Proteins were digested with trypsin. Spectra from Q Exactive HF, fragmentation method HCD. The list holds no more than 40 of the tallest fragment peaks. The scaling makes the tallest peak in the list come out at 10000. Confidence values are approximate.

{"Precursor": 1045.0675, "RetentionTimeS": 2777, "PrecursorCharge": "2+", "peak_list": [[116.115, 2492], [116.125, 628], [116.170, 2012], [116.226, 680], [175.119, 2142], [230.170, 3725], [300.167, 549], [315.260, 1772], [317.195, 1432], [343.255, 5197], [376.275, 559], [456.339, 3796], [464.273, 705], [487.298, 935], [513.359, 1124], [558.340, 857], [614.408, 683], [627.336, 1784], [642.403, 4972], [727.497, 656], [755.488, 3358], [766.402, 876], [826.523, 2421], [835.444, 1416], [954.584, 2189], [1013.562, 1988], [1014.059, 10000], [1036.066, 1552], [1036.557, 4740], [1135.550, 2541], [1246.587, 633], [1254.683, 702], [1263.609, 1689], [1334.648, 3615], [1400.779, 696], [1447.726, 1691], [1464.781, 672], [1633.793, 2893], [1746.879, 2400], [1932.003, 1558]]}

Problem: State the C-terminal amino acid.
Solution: Arginine (R).

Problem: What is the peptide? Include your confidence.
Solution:
#1 [TMT6plex]-LLGEIAQGNENYAGIAAR [0.99]

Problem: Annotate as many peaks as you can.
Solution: 175.12 y1; 230.17 tag ion; 300.17 y3-NH3; 315.26 a1; 317.20 y3; 343.26 b1; 456.34 b2; 487.30 y5; 513.36 b3; 558.34 y6; 614.41 a4; 642.40 b4; 727.50 a5; 755.49 b5; 826.52 b6; 835.44 y8; 954.58 b7; 1036.07 p-H2O++; 1036.56 p-NH3++; 1135.55 y11; 1246.59 y12-NH3; 1254.68 b10; 1263.61 y12; 1334.65 y13; 1447.73 y14; 1633.79 y16; 1746.88 y17

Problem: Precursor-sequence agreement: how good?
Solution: theoretical_mz=1045.0656; error=+1.8 ppm.